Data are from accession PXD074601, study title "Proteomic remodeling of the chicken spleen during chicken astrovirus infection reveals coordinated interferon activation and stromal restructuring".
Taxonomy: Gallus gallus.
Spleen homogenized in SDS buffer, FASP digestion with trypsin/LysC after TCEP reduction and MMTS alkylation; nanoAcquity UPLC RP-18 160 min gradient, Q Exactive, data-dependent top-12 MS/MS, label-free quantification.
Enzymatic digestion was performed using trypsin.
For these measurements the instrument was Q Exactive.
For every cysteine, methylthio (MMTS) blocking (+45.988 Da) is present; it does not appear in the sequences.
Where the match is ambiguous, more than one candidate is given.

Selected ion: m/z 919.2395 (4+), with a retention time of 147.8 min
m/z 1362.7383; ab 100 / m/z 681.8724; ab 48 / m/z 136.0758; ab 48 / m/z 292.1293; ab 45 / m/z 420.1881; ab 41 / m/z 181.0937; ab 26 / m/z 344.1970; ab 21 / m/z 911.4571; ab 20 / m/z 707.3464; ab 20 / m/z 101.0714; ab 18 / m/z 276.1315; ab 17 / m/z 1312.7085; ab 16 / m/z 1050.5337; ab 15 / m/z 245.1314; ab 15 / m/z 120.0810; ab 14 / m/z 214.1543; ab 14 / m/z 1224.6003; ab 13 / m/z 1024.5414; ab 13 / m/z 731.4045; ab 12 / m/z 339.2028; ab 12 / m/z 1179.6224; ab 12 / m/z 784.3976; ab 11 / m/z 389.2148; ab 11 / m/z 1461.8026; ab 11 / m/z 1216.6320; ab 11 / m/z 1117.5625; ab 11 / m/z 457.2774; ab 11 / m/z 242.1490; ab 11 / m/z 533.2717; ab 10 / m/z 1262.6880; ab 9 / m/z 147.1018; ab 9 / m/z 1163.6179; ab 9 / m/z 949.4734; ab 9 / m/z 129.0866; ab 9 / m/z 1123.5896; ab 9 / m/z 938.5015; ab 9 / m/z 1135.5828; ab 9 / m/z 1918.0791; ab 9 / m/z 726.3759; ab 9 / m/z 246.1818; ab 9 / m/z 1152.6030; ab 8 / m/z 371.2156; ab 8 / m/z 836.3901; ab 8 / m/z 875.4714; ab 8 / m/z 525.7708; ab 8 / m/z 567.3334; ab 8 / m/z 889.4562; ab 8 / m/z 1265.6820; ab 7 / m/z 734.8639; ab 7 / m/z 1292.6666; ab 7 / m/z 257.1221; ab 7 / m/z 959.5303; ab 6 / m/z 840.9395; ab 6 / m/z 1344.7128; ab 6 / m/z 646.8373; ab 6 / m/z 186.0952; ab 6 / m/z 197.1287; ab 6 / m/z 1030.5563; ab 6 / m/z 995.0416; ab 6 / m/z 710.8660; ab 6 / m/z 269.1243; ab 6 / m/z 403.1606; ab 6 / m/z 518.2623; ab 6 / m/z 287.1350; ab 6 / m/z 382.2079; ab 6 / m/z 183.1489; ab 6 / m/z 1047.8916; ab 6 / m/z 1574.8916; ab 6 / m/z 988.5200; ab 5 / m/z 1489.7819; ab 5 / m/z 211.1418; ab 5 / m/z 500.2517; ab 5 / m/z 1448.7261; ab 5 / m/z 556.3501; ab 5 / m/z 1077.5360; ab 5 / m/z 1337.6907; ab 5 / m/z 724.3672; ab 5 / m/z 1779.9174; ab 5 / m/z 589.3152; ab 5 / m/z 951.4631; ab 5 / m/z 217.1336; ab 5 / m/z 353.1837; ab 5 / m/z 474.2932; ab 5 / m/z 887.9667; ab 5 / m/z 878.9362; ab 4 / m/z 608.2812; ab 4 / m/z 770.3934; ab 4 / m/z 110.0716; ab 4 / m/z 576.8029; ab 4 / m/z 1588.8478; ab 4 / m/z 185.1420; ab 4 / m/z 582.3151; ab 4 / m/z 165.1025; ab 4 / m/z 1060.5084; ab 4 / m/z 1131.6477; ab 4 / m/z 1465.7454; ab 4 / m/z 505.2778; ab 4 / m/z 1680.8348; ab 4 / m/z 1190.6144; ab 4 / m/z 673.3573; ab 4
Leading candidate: YQQIFQLEPQSSHAVPFVIVPLQLGQHDVEVK
Reliability: 99%
Mods: none; Chemical formula: C170H261N43O48; Matched intensity: 62%; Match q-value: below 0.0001; Neutral mass: 3672.929 Da; Order not fixed by the main ion series: Y1-Q2, F5-E8, P9-V15, P16-V18, G25-Q26, V29-E30, V31-K32
Ions assigned: y12 = 1362.74 | y12++ = 681.87 | immonium Y = 136.08 | b2 = 292.13 | b3 = 420.19 | int. VPF = 344.20 | y8 = 911.46 | immonium Q = 101.07 | int. FQ = 276.13 | y24++ = 1312.71 | b8 = 1050.53 | immonium F = 120.08 | int. QI-CO = 214.15 | y9 = 1024.54 | y13++ = 731.40 | int. PLQ = 339.20 | y13 = 1461.80 | int. PFVI = 457.28 | int. QI = 242.15 | b4 = 533.27 | y10-NH3 = 1135.58 | y17 = 1918.08 | y6 = 726.38 | y2 = 246.18 | y10 = 1152.60 | y24+++ = 875.47 | y11 = 1265.68 | int. QQ = 257.12 | y12-H2O = 1344.71 | int. VP = 197.13 | b3-NH3 = 403.16 | int. FQLE = 518.26 | int. PL-CO = 183.15 | y28+++ = 1047.89 | y14 = 1574.89 | int. PL = 211.14 | int. PFVIV = 556.35 | y5 = 589.32 | y4 = 474.29 | b15++ = 878.94 | int. PQSSHA = 608.28 | immonium H = 110.07 | y10++ = 576.80 | a4 = 505.28 | y12-NH3++ = 673.36